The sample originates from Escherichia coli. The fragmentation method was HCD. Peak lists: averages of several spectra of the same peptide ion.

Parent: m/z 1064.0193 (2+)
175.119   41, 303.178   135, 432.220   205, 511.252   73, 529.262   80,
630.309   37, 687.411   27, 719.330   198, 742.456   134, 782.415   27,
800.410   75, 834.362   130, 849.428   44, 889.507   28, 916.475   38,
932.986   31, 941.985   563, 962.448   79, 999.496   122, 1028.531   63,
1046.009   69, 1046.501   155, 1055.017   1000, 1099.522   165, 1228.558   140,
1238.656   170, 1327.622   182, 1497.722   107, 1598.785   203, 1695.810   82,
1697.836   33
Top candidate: EN[Deamidated]GKVTGIVEHKDATDEQR, 0.99
Mods: deamidation on N2
Molecular formula: C87H143N27O35
Explained intensity: 86%
Organism: Escherichia coli
Assigned peaks:
175.119  y1
303.178  y2
432.220  y3
511.252  b5-H2O
529.262  b5
630.309  b6
719.330  y6
782.415  b8-H2O
800.410  b8
834.362  y7
849.428  y15++
932.986  y17-H2O++
941.985  y17++
962.448  y8
999.496  y18++
1028.531  b10
1055.017  prec-H2O++
1099.522  y9
1228.558  y10
1327.622  y11
1497.722  y13
1598.785  y14
1695.810  b16
1697.836  y15